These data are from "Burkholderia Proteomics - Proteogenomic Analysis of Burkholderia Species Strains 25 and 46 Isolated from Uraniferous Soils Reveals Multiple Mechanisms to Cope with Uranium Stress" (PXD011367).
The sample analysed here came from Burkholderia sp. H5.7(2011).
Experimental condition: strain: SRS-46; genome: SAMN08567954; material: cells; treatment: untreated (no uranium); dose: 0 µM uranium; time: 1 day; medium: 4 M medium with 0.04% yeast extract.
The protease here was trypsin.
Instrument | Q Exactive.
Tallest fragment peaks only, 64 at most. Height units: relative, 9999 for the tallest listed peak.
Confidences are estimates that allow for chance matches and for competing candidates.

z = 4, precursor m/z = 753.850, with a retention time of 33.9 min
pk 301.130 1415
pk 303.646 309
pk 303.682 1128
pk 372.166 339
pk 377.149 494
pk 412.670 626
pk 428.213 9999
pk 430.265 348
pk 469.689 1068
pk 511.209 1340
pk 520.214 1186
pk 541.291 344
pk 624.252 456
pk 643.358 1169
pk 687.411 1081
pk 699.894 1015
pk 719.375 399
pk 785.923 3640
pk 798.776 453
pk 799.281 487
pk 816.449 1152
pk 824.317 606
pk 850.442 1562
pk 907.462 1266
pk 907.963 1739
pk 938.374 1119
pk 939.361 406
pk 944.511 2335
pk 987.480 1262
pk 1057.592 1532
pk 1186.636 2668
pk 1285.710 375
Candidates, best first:
* YHAHDEANTC(cam)NEGDLVEIQETRPVSK, probability 99%
Formula: C125H194N38O47S
Monoisotopic mass: 3011.3679 Da
Matched intensity: 70%
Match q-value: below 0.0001
Source protein: Small ribosomal subunit protein uS17 (rpsQ, A0A2S8IPS7)
Protein positions: 49-74
Fragment matches: {"y14++": 785.92, "y10+": 1186.64, "y8+": 944.51, "y16++ M+1": 907.96, "y15++": 850.44, "y9+": 1057.59, "b2+": 301.13, "b9-H2O++": 511.21, "y16++": 907.46, "y17++": 987.48, "b9++": 520.21, "y11++": 643.36, "y7+": 816.45, "b8+": 938.37, "y6+": 687.41, "b8++": 469.69, "y12++": 699.89, "b7++": 412.67, "b7+": 824.32, "b6++": 377.15, "b14-NH3++": 799.28, "b5+": 624.25, "y11+": 1285.71, "y4+": 430.27, "b3+": 372.17}